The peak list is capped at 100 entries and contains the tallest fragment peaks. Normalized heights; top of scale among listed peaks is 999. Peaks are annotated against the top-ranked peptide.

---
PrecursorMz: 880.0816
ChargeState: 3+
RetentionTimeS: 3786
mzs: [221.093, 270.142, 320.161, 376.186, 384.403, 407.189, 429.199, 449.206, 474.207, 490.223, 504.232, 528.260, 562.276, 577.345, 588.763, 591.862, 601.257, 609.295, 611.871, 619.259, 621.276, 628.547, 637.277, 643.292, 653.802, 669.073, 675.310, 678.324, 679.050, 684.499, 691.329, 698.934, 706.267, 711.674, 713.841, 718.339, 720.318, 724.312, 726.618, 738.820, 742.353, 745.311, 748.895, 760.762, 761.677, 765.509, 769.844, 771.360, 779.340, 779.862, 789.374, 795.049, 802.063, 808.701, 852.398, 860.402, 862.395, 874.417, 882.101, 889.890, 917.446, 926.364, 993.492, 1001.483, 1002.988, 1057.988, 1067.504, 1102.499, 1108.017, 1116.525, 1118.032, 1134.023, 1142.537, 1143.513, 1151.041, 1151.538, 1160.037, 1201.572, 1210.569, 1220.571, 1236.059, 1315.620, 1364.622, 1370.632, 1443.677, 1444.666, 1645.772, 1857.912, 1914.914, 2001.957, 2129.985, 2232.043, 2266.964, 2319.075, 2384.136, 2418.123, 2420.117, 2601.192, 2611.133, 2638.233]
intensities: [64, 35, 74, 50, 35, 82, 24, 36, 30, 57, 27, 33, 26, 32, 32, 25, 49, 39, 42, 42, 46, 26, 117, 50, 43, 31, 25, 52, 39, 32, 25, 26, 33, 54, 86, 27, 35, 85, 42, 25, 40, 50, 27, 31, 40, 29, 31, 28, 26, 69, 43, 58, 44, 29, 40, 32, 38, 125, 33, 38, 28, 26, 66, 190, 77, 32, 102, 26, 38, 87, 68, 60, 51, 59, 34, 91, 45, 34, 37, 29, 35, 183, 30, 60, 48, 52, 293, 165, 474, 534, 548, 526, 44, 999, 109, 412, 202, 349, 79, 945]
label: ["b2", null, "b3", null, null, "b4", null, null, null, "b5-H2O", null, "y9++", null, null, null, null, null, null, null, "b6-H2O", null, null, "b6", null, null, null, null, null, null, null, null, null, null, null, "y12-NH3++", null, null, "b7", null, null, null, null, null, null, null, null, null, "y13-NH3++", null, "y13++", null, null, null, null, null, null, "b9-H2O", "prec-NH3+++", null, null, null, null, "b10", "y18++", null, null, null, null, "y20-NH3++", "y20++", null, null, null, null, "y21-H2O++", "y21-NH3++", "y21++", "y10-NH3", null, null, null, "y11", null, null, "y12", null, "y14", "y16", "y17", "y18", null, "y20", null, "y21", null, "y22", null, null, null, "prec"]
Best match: GYVSTESGVLSDQPYGFNTRFEGK (confidence 90%)
Precursor error: -4.4 ppm | Intensity explained: 62% | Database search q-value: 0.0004 | Residues whose order the peaks leave open: G1-Y2, T5-E6, V9-L10, P14-Y15, G16-K24

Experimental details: Digestion was done with trypsin. The mass spectrometer used for acquisition was timsTOF Pro.